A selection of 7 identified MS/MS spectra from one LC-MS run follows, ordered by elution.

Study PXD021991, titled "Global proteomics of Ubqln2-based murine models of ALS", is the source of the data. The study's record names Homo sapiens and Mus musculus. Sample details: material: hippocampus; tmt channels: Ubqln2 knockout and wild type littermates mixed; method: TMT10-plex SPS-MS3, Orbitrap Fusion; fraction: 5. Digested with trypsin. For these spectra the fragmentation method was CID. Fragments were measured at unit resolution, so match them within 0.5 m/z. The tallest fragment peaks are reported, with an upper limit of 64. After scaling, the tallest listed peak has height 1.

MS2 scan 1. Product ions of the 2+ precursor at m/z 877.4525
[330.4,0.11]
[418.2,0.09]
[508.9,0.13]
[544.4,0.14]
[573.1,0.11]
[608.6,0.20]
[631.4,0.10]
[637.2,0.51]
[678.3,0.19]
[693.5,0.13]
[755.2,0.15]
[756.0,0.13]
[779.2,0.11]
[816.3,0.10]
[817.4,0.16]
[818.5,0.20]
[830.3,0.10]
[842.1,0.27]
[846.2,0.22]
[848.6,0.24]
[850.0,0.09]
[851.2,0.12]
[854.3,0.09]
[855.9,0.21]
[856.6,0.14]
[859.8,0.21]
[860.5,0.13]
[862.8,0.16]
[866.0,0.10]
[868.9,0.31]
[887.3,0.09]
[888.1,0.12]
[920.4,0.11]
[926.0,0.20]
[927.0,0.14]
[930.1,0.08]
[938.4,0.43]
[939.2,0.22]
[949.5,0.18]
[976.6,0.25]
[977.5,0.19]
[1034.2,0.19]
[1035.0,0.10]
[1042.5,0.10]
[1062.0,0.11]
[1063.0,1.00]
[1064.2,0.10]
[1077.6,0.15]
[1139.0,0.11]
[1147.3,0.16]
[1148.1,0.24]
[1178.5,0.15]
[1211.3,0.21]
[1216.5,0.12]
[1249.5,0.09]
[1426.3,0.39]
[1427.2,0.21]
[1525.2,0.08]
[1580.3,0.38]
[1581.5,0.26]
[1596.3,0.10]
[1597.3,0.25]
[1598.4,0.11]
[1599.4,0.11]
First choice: (+229.16)-VSQSFGLQTASEDR
Confidence: 0.90
Close rivals: -
Error: +3.4 ppm
Cleavages seen: 4 of 13
Organism: Mus musculus
Peak labels:
[330.4,0.11] = unknown
[418.2,0.09] = unknown
[508.9,0.13] = unknown
[544.4,0.14] = b3
[573.1,0.11] = unknown
[608.6,0.20] = unknown
[631.4,0.10] = b4
[637.2,0.51] = unknown
[678.3,0.19] = y6
[693.5,0.13] = unknown
[755.2,0.15] = unknown
[756.0,0.13] = unknown
[779.2,0.11] = unknown
[816.3,0.10] = unknown
[817.4,0.16] = b6-H2O
[818.5,0.20] = b6-NH3
[830.3,0.10] = unknown
[842.1,0.27] = unknown
[846.2,0.22] = unknown
[848.6,0.24] = unknown
[850.0,0.09] = unknown
[851.2,0.12] = unknown
[854.3,0.09] = unknown
[855.9,0.21] = unknown
[856.6,0.14] = unknown
[859.8,0.21] = unknown
[860.5,0.13] = unknown
[862.8,0.16] = unknown
[866.0,0.10] = unknown
[868.9,0.31] = precursor-H2O++
[887.3,0.09] = unknown
[888.1,0.12] = unknown
[920.4,0.11] = unknown
[926.0,0.20] = unknown
[927.0,0.14] = unknown
[930.1,0.08] = unknown
[938.4,0.43] = unknown
[939.2,0.22] = unknown
[949.5,0.18] = unknown
[976.6,0.25] = y9
[977.5,0.19] = y9 M+1
[1034.2,0.19] = unknown
[1035.0,0.10] = unknown
[1042.5,0.10] = unknown
[1062.0,0.11] = unknown
[1063.0,1.00] = unknown
[1064.2,0.10] = unknown
[1077.6,0.15] = unknown
[1139.0,0.11] = unknown
[1147.3,0.16] = unknown
[1148.1,0.24] = unknown
[1178.5,0.15] = unknown
[1211.3,0.21] = unknown
[1216.5,0.12] = unknown
[1249.5,0.09] = unknown
[1426.3,0.39] = unknown
[1427.2,0.21] = unknown
[1525.2,0.08] = unknown
[1580.3,0.38] = unknown
[1581.5,0.26] = unknown
[1596.3,0.10] = unknown
[1597.3,0.25] = unknown
[1598.4,0.11] = unknown
[1599.4,0.11] = unknown

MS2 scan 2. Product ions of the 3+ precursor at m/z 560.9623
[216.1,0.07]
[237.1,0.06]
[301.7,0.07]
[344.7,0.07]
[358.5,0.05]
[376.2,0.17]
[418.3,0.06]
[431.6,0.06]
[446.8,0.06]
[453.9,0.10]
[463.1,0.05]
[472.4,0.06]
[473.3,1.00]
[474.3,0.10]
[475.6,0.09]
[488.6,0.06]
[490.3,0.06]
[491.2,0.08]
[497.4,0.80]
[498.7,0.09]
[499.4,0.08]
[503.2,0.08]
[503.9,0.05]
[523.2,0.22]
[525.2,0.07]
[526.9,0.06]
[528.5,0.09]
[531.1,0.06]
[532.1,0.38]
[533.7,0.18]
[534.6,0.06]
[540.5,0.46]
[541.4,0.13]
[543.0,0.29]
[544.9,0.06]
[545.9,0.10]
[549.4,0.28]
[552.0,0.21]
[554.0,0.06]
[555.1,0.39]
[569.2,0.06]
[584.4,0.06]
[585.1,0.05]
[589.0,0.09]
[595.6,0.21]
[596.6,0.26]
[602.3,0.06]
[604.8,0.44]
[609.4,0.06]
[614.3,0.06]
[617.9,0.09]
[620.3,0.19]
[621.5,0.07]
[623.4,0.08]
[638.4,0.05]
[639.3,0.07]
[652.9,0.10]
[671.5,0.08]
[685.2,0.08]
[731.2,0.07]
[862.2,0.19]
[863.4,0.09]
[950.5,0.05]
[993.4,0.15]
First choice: (+229.16)-GSVEEMMSQPK(+229.16)
Confidence: 0.99
Close rivals: -
Error: +1.3 ppm
Cleavages seen: 6 of 10
Organism: Mus musculus
Peak labels:
[216.1,0.07] = unknown
[237.1,0.06] = unknown
[301.7,0.07] = unknown
[344.7,0.07] = y4++
[358.5,0.05] = unknown
[376.2,0.17] = y1
[418.3,0.06] = unknown
[431.6,0.06] = unknown
[446.8,0.06] = unknown
[453.9,0.10] = unknown
[463.1,0.05] = unknown
[472.4,0.06] = unknown
[473.3,1.00] = y2
[474.3,0.10] = y2 M+1
[475.6,0.09] = y6++
[488.6,0.06] = unknown
[490.3,0.06] = unknown
[491.2,0.08] = unknown
[497.4,0.80] = b7++
[498.7,0.09] = unknown
[499.4,0.08] = unknown
[503.2,0.08] = unknown
[503.9,0.05] = unknown
[523.2,0.22] = unknown
[525.2,0.07] = unknown
[526.9,0.06] = unknown
[528.5,0.09] = unknown
[531.1,0.06] = unknown
[532.1,0.38] = unknown
[533.7,0.18] = unknown
[534.6,0.06] = unknown
[540.5,0.46] = y7++ or b8++
[541.4,0.13] = unknown
[543.0,0.29] = unknown
[544.9,0.06] = unknown
[545.9,0.10] = unknown
[549.4,0.28] = unknown
[552.0,0.21] = unknown
[554.0,0.06] = unknown
[555.1,0.39] = precursor-H2O+++
[569.2,0.06] = unknown
[584.4,0.06] = unknown
[585.1,0.05] = unknown
[589.0,0.09] = unknown
[595.6,0.21] = unknown
[596.6,0.26] = unknown
[602.3,0.06] = b4
[604.8,0.44] = y8++ or b9++
[609.4,0.06] = unknown
[614.3,0.06] = unknown
[617.9,0.09] = unknown
[620.3,0.19] = unknown
[621.5,0.07] = unknown
[623.4,0.08] = unknown
[638.4,0.05] = unknown
[639.3,0.07] = unknown
[652.9,0.10] = unknown
[671.5,0.08] = unknown
[685.2,0.08] = unknown
[731.2,0.07] = b5
[862.2,0.19] = b6
[863.4,0.09] = unknown
[950.5,0.05] = y6
[993.4,0.15] = b7

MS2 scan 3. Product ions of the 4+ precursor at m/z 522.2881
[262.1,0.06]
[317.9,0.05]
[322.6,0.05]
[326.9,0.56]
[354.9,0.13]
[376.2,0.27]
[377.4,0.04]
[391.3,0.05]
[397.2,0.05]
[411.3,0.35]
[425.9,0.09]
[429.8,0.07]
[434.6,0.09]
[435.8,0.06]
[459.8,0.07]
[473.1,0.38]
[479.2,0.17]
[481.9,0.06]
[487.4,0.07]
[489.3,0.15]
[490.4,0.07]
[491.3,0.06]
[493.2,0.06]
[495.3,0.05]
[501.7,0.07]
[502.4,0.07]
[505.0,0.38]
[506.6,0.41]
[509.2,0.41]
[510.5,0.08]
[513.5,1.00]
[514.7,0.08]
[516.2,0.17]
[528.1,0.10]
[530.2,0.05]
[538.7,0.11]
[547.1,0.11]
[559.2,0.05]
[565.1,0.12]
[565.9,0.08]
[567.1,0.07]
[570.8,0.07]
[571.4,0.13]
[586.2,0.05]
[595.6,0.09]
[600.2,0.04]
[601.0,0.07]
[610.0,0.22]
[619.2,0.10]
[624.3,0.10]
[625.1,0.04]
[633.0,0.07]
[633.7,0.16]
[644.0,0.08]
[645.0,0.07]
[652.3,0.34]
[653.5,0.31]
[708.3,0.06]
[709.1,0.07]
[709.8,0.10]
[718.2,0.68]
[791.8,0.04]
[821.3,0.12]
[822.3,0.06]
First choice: (+229.16)-DHLLIPVSNSEM(+15.99)EK(+229.16)
Confidence: 0.99
Close rivals: -
Error: +2.4 ppm
Cleavages seen: 7 of 13
Organism: Mus musculus
Peak labels:
[262.1,0.06] = unknown
[317.9,0.05] = unknown
[322.6,0.05] = unknown
[326.9,0.56] = unknown
[354.9,0.13] = b4++
[376.2,0.27] = y1
[377.4,0.04] = unknown
[391.3,0.05] = unknown
[397.2,0.05] = unknown
[411.3,0.35] = b5++
[425.9,0.09] = unknown
[429.8,0.07] = unknown
[434.6,0.09] = y5++
[435.8,0.06] = unknown
[459.8,0.07] = unknown
[473.1,0.38] = unknown
[479.2,0.17] = unknown
[481.9,0.06] = unknown
[487.4,0.07] = unknown
[489.3,0.15] = unknown
[490.4,0.07] = unknown
[491.3,0.06] = unknown
[493.2,0.06] = unknown
[495.3,0.05] = unknown
[501.7,0.07] = unknown
[502.4,0.07] = unknown
[505.0,0.38] = y2
[506.6,0.41] = unknown
[509.2,0.41] = b7++
[510.5,0.08] = unknown
[513.5,1.00] = unknown
[514.7,0.08] = unknown
[516.2,0.17] = unknown
[528.1,0.10] = unknown
[530.2,0.05] = unknown
[538.7,0.11] = unknown
[547.1,0.11] = unknown
[559.2,0.05] = unknown
[565.1,0.12] = unknown
[565.9,0.08] = unknown
[567.1,0.07] = unknown
[570.8,0.07] = unknown
[571.4,0.13] = unknown
[586.2,0.05] = unknown
[595.6,0.09] = unknown
[600.2,0.04] = unknown
[601.0,0.07] = unknown
[610.0,0.22] = b9++
[619.2,0.10] = unknown
[624.3,0.10] = y9-H2O++
[625.1,0.04] = unknown
[633.0,0.07] = unknown
[633.7,0.16] = y9++
[644.0,0.08] = unknown
[645.0,0.07] = unknown
[652.3,0.34] = y3
[653.5,0.31] = unknown
[708.3,0.06] = b4
[709.1,0.07] = unknown
[709.8,0.10] = unknown
[718.2,0.68] = b11++
[791.8,0.04] = unknown
[821.3,0.12] = b5
[822.3,0.06] = b5 M+1

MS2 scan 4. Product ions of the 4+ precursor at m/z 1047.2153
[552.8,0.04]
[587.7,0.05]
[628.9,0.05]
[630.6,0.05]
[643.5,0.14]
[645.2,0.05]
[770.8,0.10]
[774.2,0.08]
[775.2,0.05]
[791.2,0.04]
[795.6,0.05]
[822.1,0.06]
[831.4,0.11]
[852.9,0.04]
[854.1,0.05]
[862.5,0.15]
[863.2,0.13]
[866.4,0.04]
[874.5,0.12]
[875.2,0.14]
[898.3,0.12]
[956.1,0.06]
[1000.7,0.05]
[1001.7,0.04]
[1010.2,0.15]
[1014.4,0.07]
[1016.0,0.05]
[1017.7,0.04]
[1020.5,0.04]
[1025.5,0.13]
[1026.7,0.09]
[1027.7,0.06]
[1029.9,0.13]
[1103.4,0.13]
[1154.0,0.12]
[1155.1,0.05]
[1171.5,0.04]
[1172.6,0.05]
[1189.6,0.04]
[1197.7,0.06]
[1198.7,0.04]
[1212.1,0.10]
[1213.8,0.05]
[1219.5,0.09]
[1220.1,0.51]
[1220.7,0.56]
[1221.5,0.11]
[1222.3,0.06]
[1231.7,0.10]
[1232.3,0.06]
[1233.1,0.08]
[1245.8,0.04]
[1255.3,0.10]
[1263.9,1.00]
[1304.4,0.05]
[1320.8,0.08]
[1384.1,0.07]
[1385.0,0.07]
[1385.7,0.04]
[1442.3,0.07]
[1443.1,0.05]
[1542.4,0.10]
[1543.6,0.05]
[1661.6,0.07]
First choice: (+229.16)-AASGITNQMSIDELSPC(+57.02)EEEAPSSPAEDEHNQNGNLD
Confidence: 0.90
Close rivals: -
Error: +2.3 ppm
Cleavages seen: 8 of 36
Organism: Mus musculus
Peak labels:
[552.8,0.04] = unknown
[587.7,0.05] = unknown
[628.9,0.05] = unknown
[630.6,0.05] = unknown
[643.5,0.14] = unknown
[645.2,0.05] = unknown
[770.8,0.10] = y14++
[774.2,0.08] = unknown
[775.2,0.05] = unknown
[791.2,0.04] = unknown
[795.6,0.05] = unknown
[822.1,0.06] = unknown
[831.4,0.11] = unknown
[852.9,0.04] = unknown
[854.1,0.05] = unknown
[862.5,0.15] = y16++
[863.2,0.13] = unknown
[866.4,0.04] = unknown
[874.5,0.12] = b15++
[875.2,0.14] = unknown
[898.3,0.12] = y17++
[956.1,0.06] = unknown
[1000.7,0.05] = unknown
[1001.7,0.04] = unknown
[1010.2,0.15] = unknown
[1014.4,0.07] = unknown
[1016.0,0.05] = unknown
[1017.7,0.04] = unknown
[1020.5,0.04] = unknown
[1025.5,0.13] = unknown
[1026.7,0.09] = unknown
[1027.7,0.06] = unknown
[1029.9,0.13] = unknown
[1103.4,0.13] = b9
[1154.0,0.12] = unknown
[1155.1,0.05] = unknown
[1171.5,0.04] = y21++
[1172.6,0.05] = b10-H2O
[1189.6,0.04] = unknown
[1197.7,0.06] = unknown
[1198.7,0.04] = unknown
[1212.1,0.10] = unknown
[1213.8,0.05] = unknown
[1219.5,0.09] = unknown
[1220.1,0.51] = y22++
[1220.7,0.56] = unknown
[1221.5,0.11] = unknown
[1222.3,0.06] = unknown
[1231.7,0.10] = unknown
[1232.3,0.06] = b21++
[1233.1,0.08] = unknown
[1245.8,0.04] = unknown
[1255.3,0.10] = unknown
[1263.9,1.00] = y23++
[1304.4,0.05] = unknown
[1320.8,0.08] = unknown
[1384.1,0.07] = unknown
[1385.0,0.07] = unknown
[1385.7,0.04] = unknown
[1442.3,0.07] = y26++
[1443.1,0.05] = unknown
[1542.4,0.10] = y28++
[1543.6,0.05] = unknown
[1661.6,0.07] = unknown

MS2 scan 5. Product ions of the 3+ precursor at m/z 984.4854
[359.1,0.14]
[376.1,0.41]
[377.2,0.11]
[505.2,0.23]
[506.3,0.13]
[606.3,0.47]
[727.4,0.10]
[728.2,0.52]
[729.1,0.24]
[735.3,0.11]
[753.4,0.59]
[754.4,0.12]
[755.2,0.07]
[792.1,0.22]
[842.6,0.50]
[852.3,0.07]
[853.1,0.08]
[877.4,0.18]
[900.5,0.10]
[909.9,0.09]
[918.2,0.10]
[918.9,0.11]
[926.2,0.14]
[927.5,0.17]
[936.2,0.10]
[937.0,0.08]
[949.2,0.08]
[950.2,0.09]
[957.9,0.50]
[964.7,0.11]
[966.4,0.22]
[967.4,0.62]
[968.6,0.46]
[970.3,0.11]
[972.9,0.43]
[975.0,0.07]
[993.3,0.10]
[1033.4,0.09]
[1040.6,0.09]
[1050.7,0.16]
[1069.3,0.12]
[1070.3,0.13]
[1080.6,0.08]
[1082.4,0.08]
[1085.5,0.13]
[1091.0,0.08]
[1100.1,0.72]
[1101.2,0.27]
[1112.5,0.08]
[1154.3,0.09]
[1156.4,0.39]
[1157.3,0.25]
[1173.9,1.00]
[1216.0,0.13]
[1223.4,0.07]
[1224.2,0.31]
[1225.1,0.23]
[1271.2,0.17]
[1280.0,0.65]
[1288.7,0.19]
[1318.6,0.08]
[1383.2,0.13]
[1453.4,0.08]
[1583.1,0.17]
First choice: (+229.16)-EPSGQPEDSPEAETSTLDVFTEK(+229.16)
Confidence: 0.99
Close rivals: -
Error: +0.2 ppm
Cleavages seen: 14 of 22
Organism: Mus musculus
Peak labels:
[359.1,0.14] = b1
[376.1,0.41] = y1
[377.2,0.11] = y1 M+1
[505.2,0.23] = y2
[506.3,0.13] = unknown
[606.3,0.47] = y3
[727.4,0.10] = b12++
[728.2,0.52] = b5
[729.1,0.24] = b5 M+1
[735.3,0.11] = y4-H2O
[753.4,0.59] = y4
[754.4,0.12] = y4 M+1
[755.2,0.07] = unknown
[792.1,0.22] = b13++
[842.6,0.50] = b14++
[852.3,0.07] = y5
[853.1,0.08] = unknown
[877.4,0.18] = unknown
[900.5,0.10] = unknown
[909.9,0.09] = unknown
[918.2,0.10] = unknown
[918.9,0.11] = unknown
[926.2,0.14] = a7
[927.5,0.17] = b16-H2O++
[936.2,0.10] = b16++ or b7-H2O
[937.0,0.08] = unknown
[949.2,0.08] = unknown
[950.2,0.09] = unknown
[957.9,0.50] = unknown
[964.7,0.11] = unknown
[966.4,0.22] = unknown
[967.4,0.62] = y6
[968.6,0.46] = unknown
[970.3,0.11] = unknown
[972.9,0.43] = unknown
[975.0,0.07] = unknown
[993.3,0.10] = b17++
[1033.4,0.09] = unknown
[1040.6,0.09] = unknown
[1050.7,0.16] = b18++
[1069.3,0.12] = b8
[1070.3,0.13] = unknown
[1080.6,0.08] = y7
[1082.4,0.08] = unknown
[1085.5,0.13] = unknown
[1091.0,0.08] = b19-H2O++
[1100.1,0.72] = b19++
[1101.2,0.27] = unknown
[1112.5,0.08] = y18++
[1154.3,0.09] = unknown
[1156.4,0.39] = b9
[1157.3,0.25] = b9 M+1
[1173.9,1.00] = b20++
[1216.0,0.13] = unknown
[1223.4,0.07] = unknown
[1224.2,0.31] = b21++
[1225.1,0.23] = unknown
[1271.2,0.17] = unknown
[1280.0,0.65] = unknown
[1288.7,0.19] = b22++ or y22-NH3++
[1318.6,0.08] = unknown
[1383.2,0.13] = unknown
[1453.4,0.08] = b12
[1583.1,0.17] = unknown

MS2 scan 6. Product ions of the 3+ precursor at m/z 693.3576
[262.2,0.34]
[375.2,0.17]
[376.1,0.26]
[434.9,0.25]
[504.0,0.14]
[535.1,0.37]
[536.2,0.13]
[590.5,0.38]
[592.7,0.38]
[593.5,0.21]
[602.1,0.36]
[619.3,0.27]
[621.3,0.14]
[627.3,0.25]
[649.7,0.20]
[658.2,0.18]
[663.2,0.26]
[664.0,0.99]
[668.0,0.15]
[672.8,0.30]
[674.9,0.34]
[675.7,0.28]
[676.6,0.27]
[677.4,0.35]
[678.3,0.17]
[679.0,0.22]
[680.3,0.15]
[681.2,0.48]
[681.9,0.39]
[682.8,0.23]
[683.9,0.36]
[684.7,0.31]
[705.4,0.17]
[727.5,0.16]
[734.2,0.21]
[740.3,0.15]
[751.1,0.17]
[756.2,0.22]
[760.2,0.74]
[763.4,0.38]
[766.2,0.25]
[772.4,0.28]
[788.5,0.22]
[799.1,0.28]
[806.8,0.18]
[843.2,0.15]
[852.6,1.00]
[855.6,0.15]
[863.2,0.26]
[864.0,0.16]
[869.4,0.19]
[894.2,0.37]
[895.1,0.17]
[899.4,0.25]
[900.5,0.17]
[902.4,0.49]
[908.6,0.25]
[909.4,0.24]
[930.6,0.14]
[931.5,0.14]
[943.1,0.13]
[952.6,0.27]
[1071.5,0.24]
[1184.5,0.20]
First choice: (+229.16)-GLQVEISDIC(+57.02)AQC(+57.02)LSR
Confidence: 0.99
Close rivals: -
Error: +0.5 ppm
Cleavages seen: 11 of 15
Organism: Mus musculus
Peak labels:
[262.2,0.34] = y2
[375.2,0.17] = y3
[376.1,0.26] = unknown
[434.9,0.25] = unknown
[504.0,0.14] = y8++
[535.1,0.37] = y4
[536.2,0.13] = unknown
[590.5,0.38] = unknown
[592.7,0.38] = b9++
[593.5,0.21] = unknown
[602.1,0.36] = unknown
[619.3,0.27] = unknown
[621.3,0.14] = unknown
[627.3,0.25] = b4
[649.7,0.20] = unknown
[658.2,0.18] = unknown
[663.2,0.26] = y5
[664.0,0.99] = b10-H2O++
[668.0,0.15] = unknown
[672.8,0.30] = b10++
[674.9,0.34] = unknown
[675.7,0.28] = unknown
[676.6,0.27] = unknown
[677.4,0.35] = unknown
[678.3,0.17] = unknown
[679.0,0.22] = unknown
[680.3,0.15] = unknown
[681.2,0.48] = unknown
[681.9,0.39] = unknown
[682.8,0.23] = unknown
[683.9,0.36] = unknown
[684.7,0.31] = unknown
[705.4,0.17] = unknown
[727.5,0.16] = unknown
[734.2,0.21] = y6
[740.3,0.15] = unknown
[751.1,0.17] = unknown
[756.2,0.22] = b5
[760.2,0.74] = unknown
[763.4,0.38] = b12-H2O++
[766.2,0.25] = unknown
[772.4,0.28] = b12++
[788.5,0.22] = unknown
[799.1,0.28] = unknown
[806.8,0.18] = unknown
[843.2,0.15] = unknown
[852.6,1.00] = b13++
[855.6,0.15] = unknown
[863.2,0.26] = unknown
[864.0,0.16] = unknown
[869.4,0.19] = b6
[894.2,0.37] = y7
[895.1,0.17] = y7 M+1
[899.4,0.25] = unknown
[900.5,0.17] = unknown
[902.4,0.49] = unknown
[908.6,0.25] = unknown
[909.4,0.24] = unknown
[930.6,0.14] = unknown
[931.5,0.14] = unknown
[943.1,0.13] = unknown
[952.6,0.27] = b15++
[1071.5,0.24] = b8
[1184.5,0.20] = b9

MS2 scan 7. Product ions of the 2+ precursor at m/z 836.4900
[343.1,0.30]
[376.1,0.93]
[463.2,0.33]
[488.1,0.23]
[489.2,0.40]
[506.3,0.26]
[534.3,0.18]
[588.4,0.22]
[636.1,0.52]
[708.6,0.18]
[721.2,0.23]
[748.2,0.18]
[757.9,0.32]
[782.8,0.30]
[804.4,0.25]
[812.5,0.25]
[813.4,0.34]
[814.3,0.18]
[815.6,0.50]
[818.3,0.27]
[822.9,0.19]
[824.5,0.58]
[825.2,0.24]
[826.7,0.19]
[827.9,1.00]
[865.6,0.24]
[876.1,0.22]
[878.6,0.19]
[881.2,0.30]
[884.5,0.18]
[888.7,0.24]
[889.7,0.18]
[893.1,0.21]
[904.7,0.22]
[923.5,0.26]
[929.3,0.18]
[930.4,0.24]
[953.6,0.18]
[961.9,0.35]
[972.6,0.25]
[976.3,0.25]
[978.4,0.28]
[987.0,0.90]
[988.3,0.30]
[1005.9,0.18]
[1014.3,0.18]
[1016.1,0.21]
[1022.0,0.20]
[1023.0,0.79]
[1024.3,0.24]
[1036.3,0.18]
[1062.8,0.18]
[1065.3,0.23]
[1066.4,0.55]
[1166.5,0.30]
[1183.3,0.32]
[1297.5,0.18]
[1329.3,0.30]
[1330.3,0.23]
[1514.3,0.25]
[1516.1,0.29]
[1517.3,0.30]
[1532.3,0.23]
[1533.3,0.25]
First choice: (+229.16)-LYTNDSIFLK(+229.16)
Confidence: 0.99
Close rivals: -
Error: +0.3 ppm
Cleavages seen: 8 of 9
Peak labels:
[343.1,0.30] = b1
[376.1,0.93] = y1
[463.2,0.33] = unknown
[488.1,0.23] = b2-H2O
[489.2,0.40] = y2
[506.3,0.26] = b2
[534.3,0.18] = unknown
[588.4,0.22] = unknown
[636.1,0.52] = y3
[708.6,0.18] = unknown
[721.2,0.23] = b4
[748.2,0.18] = unknown
[757.9,0.32] = unknown
[782.8,0.30] = unknown
[804.4,0.25] = unknown
[812.5,0.25] = unknown
[813.4,0.34] = unknown
[814.3,0.18] = unknown
[815.6,0.50] = unknown
[818.3,0.27] = b5-H2O
[822.9,0.19] = unknown
[824.5,0.58] = unknown
[825.2,0.24] = unknown
[826.7,0.19] = unknown
[827.9,1.00] = unknown
[865.6,0.24] = unknown
[876.1,0.22] = unknown
[878.6,0.19] = unknown
[881.2,0.30] = unknown
[884.5,0.18] = unknown
[888.7,0.24] = unknown
[889.7,0.18] = unknown
[893.1,0.21] = unknown
[904.7,0.22] = unknown
[923.5,0.26] = b6
[929.3,0.18] = unknown
[930.4,0.24] = unknown
[953.6,0.18] = unknown
[961.9,0.35] = unknown
[972.6,0.25] = unknown
[976.3,0.25] = unknown
[978.4,0.28] = unknown
[987.0,0.90] = unknown
[988.3,0.30] = unknown
[1005.9,0.18] = unknown
[1014.3,0.18] = unknown
[1016.1,0.21] = unknown
[1022.0,0.20] = unknown
[1023.0,0.79] = unknown
[1024.3,0.24] = unknown
[1036.3,0.18] = b7
[1062.8,0.18] = unknown
[1065.3,0.23] = y7
[1066.4,0.55] = unknown
[1166.5,0.30] = y8
[1183.3,0.32] = b8
[1297.5,0.18] = unknown
[1329.3,0.30] = y9
[1330.3,0.23] = y9 M+1
[1514.3,0.25] = unknown
[1516.1,0.29] = unknown
[1517.3,0.30] = unknown
[1532.3,0.23] = unknown
[1533.3,0.25] = unknown